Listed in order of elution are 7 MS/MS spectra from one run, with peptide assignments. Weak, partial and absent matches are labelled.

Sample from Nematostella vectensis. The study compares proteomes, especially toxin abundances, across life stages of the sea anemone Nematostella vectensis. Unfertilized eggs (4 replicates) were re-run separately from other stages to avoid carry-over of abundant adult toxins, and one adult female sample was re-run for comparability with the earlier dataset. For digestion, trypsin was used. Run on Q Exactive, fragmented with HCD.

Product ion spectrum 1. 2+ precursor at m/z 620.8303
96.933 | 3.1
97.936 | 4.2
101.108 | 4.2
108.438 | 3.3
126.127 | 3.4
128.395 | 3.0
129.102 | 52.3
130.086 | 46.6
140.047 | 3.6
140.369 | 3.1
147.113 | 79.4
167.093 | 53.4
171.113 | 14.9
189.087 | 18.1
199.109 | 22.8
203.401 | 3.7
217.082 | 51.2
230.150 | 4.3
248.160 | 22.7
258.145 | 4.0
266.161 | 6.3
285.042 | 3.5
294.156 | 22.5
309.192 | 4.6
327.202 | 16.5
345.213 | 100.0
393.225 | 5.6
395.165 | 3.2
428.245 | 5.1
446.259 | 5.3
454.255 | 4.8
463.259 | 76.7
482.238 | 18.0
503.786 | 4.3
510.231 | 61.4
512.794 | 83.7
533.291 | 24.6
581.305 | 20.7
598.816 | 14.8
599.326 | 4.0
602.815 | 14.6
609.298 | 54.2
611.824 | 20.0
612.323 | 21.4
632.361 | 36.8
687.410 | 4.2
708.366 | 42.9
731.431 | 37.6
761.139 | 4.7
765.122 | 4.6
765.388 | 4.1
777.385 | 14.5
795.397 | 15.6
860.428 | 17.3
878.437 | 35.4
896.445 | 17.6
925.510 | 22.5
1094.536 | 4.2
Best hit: SEVH(cam)VVSTPTK (90%)
Order not fixed by the main ion series: S1-E2
Assigned peaks: 345.213 [y(3)], 512.794 [y(9)++], 147.113 [y(1)], 463.259 [y(8)++], 510.231 [b(4)], 609.298 [b(5)], 129.102 [y(1)-H2O], 217.082 [b(2)], 130.086 [y(1)-NH3], 708.366 [b(6)], 731.431 [y(7)], 632.361 [y(6)], 878.437 [b(8)-H2O], 533.291 [y(5)], 199.109 [internal TP], 248.160 [y(2)], 925.510 [y(8)], 294.156 [internal VH(cam)], 612.323 [p-H2O++ 13C], 581.305 [a(5)], 611.824 [p-H2O++], 189.087 [a(2)], 482.238 [a(4)], 896.445 [b(8)], 327.202 [y(3)-H2O], 795.397 [b(7)], 171.113 [internal TP-CO], 777.385 [b(7)-H2O], 266.161 [internal VH(cam)-CO], 393.225 [internal VH(cam)V], 446.259 [y(4)], 428.245 [y(4)-H2O], 454.255 [y(8)-H2O++], 503.786 [y(9)-H2O++], 230.150 [y(2)-H2O], 101.108 [imm. K], 258.145 [y(5)-H2O++]

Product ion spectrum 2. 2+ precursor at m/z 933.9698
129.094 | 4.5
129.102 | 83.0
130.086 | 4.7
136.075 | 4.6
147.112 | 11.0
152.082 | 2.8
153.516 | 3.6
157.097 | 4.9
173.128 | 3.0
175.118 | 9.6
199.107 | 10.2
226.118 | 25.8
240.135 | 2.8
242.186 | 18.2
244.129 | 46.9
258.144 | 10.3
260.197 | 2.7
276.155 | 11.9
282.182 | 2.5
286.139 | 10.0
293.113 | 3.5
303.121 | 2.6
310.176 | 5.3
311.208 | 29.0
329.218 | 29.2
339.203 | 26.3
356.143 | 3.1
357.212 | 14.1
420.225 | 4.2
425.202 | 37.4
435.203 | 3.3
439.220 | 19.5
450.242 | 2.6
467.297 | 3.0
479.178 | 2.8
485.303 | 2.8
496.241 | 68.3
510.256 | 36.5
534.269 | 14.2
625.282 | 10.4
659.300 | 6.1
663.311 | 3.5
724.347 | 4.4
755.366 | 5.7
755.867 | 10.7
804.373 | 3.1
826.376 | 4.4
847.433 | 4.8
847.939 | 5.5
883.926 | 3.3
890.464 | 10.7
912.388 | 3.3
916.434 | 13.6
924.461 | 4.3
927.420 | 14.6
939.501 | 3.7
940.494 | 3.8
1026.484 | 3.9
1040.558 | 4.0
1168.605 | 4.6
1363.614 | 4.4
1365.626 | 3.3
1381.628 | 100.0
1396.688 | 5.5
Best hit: VGSLKPEEVTYENC(cam)LK with an M+1 precursor (99%)
Order not fixed by the main ion series: P6-E8
Assigned peaks: 1381.628 [y(11)], 129.102 [a(2)], 244.129 [b(3)], 329.218 [a(4)], 339.203 [b(4)-H2O], 226.118 [b(3)-H2O], 242.186 [y(2)-H2O], 927.420 [y(7)], 534.269 [y(4)], 357.212 [b(4)], 147.112 [y(1)], 755.867 [y(12)++ 13C], 258.144 [internal GSL], 755.366 [y(12)++], 157.097 [b(2)], 130.086 [y(1)-NH3], 136.075 [imm. Y], 826.376 [y(6)], 1363.614 [y(11)-H2O], 924.461 [p-H2O++], 420.225 [y(3)], 1040.558 [b(10)], 1026.484 [y(8)], 939.501 [b(9)], 293.113 [internal YE], 663.311 [y(5)], 883.926 [y(15)++], 356.143 [internal PEE], 467.297 [b(5)-H2O], 485.303 [b(5)], 240.135 [internal GSL-H2O], 260.197 [y(2)]

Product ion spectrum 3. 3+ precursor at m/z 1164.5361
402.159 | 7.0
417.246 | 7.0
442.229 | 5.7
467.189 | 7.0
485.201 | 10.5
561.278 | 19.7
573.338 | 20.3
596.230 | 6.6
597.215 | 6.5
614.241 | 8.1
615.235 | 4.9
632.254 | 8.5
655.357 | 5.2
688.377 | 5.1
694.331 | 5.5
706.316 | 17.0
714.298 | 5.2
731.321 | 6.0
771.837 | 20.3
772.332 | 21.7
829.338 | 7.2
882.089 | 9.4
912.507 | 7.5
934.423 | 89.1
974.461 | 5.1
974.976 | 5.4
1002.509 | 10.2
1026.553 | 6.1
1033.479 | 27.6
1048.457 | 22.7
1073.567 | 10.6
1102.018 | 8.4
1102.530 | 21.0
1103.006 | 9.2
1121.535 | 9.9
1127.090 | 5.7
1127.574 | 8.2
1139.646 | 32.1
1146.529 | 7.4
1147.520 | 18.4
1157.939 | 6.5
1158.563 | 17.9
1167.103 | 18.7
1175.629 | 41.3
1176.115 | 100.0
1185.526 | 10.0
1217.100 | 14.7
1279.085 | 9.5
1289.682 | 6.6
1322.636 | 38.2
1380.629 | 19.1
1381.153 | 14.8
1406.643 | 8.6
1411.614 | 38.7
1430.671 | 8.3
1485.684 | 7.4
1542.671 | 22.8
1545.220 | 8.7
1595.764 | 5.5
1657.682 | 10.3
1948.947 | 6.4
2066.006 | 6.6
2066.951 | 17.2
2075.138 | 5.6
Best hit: DANTTEVDPDTKHPVVIDMPEHNPGQMGGTMR with an M+2 precursor (90%)
Order not fixed by the main ion series: D1-T4, T5-E6, P9-K12, P14-I17, P20-E21, P24-R32
Assigned peaks: 934.423 [y(9)], 1411.614 [y(13)], 1322.636 [y(24)++], 1033.479 [y(19)++], 1542.671 [y(14)], 1048.457 [y(10)], 772.332 [y(14)++ 13C], 771.837 [y(14)++], 706.316 [y(13)++], 485.201 [b(5)-H2O], 1657.682 [y(15)], 1185.526 [y(11)], 1406.643 [b(13)-H2O], 632.254 [b(6)], 1102.018 [y(20)++], 614.241 [b(6)-H2O], 1485.684 [y(27)-NH3++], 829.338 [y(15)++], 402.159 [b(4)], 731.321 [b(7)], 442.229 [internal PDTK], 714.298 [b(7)-NH3], 974.461 [b(18)++], 615.235 [b(6)-NH3]

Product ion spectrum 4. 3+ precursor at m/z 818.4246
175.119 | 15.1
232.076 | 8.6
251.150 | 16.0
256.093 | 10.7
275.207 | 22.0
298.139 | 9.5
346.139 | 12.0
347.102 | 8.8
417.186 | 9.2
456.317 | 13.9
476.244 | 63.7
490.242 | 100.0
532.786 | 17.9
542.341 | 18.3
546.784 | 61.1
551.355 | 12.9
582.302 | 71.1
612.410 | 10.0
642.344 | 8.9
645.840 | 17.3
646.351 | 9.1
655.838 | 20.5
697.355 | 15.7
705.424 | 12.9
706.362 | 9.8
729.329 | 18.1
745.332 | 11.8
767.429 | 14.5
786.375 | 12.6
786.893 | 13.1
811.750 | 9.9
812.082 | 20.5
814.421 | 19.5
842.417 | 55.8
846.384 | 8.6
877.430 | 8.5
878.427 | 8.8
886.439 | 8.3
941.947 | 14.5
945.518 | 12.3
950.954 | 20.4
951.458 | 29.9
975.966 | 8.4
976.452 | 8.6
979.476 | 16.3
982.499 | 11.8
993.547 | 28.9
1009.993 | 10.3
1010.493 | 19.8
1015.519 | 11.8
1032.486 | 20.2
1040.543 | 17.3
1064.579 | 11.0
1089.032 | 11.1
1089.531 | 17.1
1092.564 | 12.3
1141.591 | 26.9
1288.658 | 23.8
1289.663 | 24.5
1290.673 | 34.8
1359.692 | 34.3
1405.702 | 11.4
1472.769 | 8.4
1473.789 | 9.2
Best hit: MERPSQLHLAFTC(cam)LSEYLKK with an M+2 precursor (99%)
Order not fixed by the main ion series: M1-Q6
Assigned peaks: 490.242 [b(8)++], 582.302 [b(10)++], 546.784 [b(9)++], 842.417 [b(7)], 1290.673 [y(10) 13C2], 1359.692 [y(11)], 951.458 [b(16)++ 13C], 1141.591 [y(9)], 1289.663 [y(10) 13C], 1288.658 [y(10)], 275.207 [y(2)], 812.082 [p-NH3+++], 655.838 [b(11)++], 950.954 [b(16)++], 1032.486 [b(17)++], 814.421 [a(7)], 729.329 [b(6)], 1040.543 [y(8)], 1089.531 [b(18)++ 13C], 979.476 [b(8)], 251.150 [internal LH], 697.355 [b(12)-H2O++], 941.947 [b(16)-H2O++], 767.429 [y(6)], 551.355 [y(4)], 786.375 [b(13)++], 1092.564 [b(9)], 1089.032 [b(18)++], 811.750 [p-H2O+++], 706.362 [b(12)++], 877.430 [b(15)-H2O++], 1472.769 [y(12)], 886.439 [b(15)++]

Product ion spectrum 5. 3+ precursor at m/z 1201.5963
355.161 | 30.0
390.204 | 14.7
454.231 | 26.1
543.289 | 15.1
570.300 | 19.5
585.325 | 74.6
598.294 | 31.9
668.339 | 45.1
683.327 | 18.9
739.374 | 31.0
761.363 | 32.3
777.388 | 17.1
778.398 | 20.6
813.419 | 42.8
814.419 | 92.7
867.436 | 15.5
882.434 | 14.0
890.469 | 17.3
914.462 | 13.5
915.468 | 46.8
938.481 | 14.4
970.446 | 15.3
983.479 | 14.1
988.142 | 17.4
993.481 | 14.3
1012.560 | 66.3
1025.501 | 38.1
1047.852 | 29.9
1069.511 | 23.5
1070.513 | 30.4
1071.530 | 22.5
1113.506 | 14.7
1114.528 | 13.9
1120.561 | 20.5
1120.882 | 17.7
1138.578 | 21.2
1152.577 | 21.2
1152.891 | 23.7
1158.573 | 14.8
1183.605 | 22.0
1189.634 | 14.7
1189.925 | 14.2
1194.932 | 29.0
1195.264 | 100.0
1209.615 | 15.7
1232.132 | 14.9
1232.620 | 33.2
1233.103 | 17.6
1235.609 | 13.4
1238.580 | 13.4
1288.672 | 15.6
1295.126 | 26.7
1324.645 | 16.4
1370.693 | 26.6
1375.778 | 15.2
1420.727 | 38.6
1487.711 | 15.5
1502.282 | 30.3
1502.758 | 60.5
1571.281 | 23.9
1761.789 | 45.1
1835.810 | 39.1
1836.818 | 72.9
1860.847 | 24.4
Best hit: ELFAHYTYLSMAAHFGRDDIHLPGFAAFFKK with an M+2 precursor (90%)
Order not fixed by the main ion series: E1-F3, A4-H5, T7-Y8, S10-D19, I20-H21, P23-K31
Assigned peaks: 1195.264 [p-NH3+++], 1012.560 [y(9)], 1420.727 [y(25)++], 761.363 [b(6)], 598.294 [b(5)], 1502.282 [y(26)++], 1194.932 [p-H2O+++], 1295.126 [b(22)++], 1138.578 [b(9)], 1120.561 [b(9)-H2O], 1288.672 [y(23)++], 1375.778 [y(12)], 1232.132 [y(22)++], 390.204 [b(3)], 1113.506 [b(19)++], 1238.580 [b(21)++]

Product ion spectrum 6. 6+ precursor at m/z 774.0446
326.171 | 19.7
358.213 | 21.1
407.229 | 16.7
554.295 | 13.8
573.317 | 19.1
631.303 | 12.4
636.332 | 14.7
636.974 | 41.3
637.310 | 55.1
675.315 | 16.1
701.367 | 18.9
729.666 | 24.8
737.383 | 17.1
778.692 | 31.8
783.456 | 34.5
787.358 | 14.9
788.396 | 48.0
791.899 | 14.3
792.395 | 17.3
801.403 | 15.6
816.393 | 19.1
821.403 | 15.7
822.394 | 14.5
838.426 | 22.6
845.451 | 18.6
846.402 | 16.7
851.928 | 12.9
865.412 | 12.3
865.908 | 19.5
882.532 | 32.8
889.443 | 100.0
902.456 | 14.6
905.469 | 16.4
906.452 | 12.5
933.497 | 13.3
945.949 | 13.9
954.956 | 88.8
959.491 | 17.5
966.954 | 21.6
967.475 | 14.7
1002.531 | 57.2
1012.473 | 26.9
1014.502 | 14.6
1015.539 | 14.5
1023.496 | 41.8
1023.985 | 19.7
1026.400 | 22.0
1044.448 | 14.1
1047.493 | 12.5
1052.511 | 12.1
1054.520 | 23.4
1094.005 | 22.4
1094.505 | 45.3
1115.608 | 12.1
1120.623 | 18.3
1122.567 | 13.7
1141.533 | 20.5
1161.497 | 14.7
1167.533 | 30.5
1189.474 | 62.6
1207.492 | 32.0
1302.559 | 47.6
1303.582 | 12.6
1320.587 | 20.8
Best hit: EITFENAEELTEEGKPFLLLFYDPNDHHSIEEFKEEVAK with an M+2 precursor (60%)
Assigned peaks: 954.956 [y(16)++], 637.310 [y(16)+++ 13C], 1094.505 [y(18)++ 13C], 636.974 [y(16)+++], 778.692 [y(19)+++], 1167.533 [y(19)++], 1012.473 [y(17)++], 729.666 [y(18)+++], 1094.005 [y(18)++], 358.213 [internal PFL], 326.171 [b(3)-H2O], 816.393 [y(20)+++], 792.395 [y(13)++ 13C], 675.315 [y(17)+++], 787.358 [b(7)-H2O], 791.899 [y(13)++], 945.949 [y(16)-H2O++]

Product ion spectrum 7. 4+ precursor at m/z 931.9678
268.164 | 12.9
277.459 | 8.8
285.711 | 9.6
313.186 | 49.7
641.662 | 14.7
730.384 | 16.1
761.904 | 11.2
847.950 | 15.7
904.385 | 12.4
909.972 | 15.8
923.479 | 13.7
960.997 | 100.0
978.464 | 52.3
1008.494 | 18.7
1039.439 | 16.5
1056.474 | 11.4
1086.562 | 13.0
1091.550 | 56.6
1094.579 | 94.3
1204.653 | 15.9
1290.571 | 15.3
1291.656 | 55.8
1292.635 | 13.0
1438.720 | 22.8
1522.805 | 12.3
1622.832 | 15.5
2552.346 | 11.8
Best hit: MEDTLWQGLTDMLPGLPMGITAENLAEKYNITR with an M+3 precursor (60%)
Assigned peaks: 960.997 [y(17)++], 1094.579 [y(20)++], 1204.653 [y(10)-NH3], 1290.571 [b(11)], 923.479 [y(7)], 268.164 [internal LPG], 904.385 [b(7)], 1522.805 [y(13)], 1056.474 [b(9)-H2O], 761.904 [y(13)++]